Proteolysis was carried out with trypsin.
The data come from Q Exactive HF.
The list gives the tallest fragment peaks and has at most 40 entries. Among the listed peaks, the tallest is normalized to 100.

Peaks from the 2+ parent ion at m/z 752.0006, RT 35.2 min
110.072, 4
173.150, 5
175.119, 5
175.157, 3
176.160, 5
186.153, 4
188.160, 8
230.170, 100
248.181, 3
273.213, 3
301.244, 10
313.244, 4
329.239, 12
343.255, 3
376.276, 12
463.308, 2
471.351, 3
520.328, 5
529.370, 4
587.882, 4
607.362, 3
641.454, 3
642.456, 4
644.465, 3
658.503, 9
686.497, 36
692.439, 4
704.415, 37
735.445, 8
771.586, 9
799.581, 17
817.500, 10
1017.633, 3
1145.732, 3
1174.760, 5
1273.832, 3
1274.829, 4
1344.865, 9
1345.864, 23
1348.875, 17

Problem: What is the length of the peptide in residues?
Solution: 8 residues long.

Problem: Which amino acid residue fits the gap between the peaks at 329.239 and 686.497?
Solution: Gap 357.258: lysine (K) with a TMT 6/10/11-plex tag, residue mass 357.258.

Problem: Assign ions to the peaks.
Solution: y1 +K[TMT6plex] at 376.276, y2 +S at 463.308, y3 +G at 520.328, y4 +S at 607.362, y5 +P at 704.415, y6 +L at 817.500, y7 +K[TMT6plex] at 1174.760, y7++ at 587.882, b1 +[TMT6plex]-V at 329.239, b2 +K[TMT6plex] at 686.497, b3 +L at 799.581, a1 at 301.244, a2 at 658.503, a3 at 771.586, int(K[TMT6plex]L) at 471.351, tag ion at 230.170

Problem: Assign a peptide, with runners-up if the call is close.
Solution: [TMT6plex]-VK[TMT6plex]LPSGSK[TMT6plex] - confident

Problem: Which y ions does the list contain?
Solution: y1, y2, y3, y4, y5, y6 and y7.

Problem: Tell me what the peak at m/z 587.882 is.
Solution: m/z 587.882 corresponds to y7++, i.e. the last 7 residues (KLPSGSK), charge 2+.

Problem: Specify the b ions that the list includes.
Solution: b1, b2 and b3.

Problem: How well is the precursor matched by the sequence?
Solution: Referenced to the computed m/z of 751.9973, the error is +4.4 ppm.